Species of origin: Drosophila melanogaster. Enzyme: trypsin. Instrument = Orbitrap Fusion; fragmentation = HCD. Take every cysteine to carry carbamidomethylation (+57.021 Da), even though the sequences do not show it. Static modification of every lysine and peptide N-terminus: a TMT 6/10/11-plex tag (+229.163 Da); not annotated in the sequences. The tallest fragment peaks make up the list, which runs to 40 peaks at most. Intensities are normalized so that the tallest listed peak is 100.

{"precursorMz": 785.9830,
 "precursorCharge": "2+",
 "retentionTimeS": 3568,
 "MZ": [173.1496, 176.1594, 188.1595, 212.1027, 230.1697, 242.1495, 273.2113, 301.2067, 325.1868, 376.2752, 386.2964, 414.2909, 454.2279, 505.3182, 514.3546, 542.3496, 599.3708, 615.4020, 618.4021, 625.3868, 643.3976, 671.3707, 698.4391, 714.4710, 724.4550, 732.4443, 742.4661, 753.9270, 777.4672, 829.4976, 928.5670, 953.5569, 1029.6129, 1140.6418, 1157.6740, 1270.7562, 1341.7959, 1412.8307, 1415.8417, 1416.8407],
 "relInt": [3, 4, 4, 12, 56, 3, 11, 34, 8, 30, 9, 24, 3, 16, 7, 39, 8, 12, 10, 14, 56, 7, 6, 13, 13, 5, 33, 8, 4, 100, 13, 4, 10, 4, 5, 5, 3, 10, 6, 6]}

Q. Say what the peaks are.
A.
- y5, 829.4976
- intact tag, 230.1697
- b4, 643.3976
- b3, 542.3496
- b1, 301.2067
- b5, 742.4661
- y1, 376.2752
- b2, 414.2909
- y2, 505.3182
- b4-H2O, 625.3868
- a5, 714.4710
- b5-H2O, 724.4550
- y6, 928.5670
- internal-PN, 212.1027
- a4, 615.4020
- a1, 273.2113
- y3, 618.4021
- y7, 1029.6129
- a2, 386.2964
- internal-PNI, 325.1868
- a3, 514.3546
- y4, 732.4443
- y8, 1157.6740
- y9, 1270.7562
- b7, 953.5569
- parent-NH3 2+, 777.4672
- y8-NH3, 1140.6418
- internal-LQ, 242.1495
- internal-PNIE, 454.2279

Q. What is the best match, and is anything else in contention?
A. ALQTVPNIEK
Assignment confidence: confident

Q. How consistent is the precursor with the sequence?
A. The theoretical value, m/z 785.9821, yields a relative error of +1.2 ppm.

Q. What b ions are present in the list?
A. b1, b2, b3, b4, b5 and b7.

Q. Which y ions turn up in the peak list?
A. y1, y2, y3, y4, y5, y6, y7, y8 and y9.